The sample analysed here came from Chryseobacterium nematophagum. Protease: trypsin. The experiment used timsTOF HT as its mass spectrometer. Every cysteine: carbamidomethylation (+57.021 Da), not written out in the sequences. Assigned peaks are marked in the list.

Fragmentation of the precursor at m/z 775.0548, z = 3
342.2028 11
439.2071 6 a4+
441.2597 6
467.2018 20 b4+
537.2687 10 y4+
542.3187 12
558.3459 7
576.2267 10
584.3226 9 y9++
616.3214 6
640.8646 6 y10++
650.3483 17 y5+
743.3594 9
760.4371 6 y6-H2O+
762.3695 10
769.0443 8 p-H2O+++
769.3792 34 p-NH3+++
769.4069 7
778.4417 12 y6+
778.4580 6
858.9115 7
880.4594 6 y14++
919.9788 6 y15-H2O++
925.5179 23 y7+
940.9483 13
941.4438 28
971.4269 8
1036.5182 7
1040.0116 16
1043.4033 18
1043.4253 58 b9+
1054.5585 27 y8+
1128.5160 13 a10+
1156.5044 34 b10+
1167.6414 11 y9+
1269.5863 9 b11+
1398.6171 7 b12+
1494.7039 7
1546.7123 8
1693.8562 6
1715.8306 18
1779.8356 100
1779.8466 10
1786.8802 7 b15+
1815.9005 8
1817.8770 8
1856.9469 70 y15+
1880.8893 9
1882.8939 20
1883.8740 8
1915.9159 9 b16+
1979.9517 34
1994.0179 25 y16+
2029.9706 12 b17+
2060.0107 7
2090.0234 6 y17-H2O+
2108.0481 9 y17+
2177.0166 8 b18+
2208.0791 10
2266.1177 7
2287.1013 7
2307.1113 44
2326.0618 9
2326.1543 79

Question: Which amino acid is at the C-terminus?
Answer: Lysine, i.e. K.

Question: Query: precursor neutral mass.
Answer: That works out to 2322.143 Da: (m/z − 1.00728) × 3.

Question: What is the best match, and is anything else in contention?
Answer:
  NTNHPSYNDIIEFKLENFK: very strong, 99%
Likely co-fragmented peptide: LEVVTPEEYM[+15.9949]GDIVGDLNRR (3+), giving b3+ 342.2028, b5+ 542.3187, y4+ 558.3459, y15+ 1779.8356, y16+ 1880.8893, y17+ 1979.9517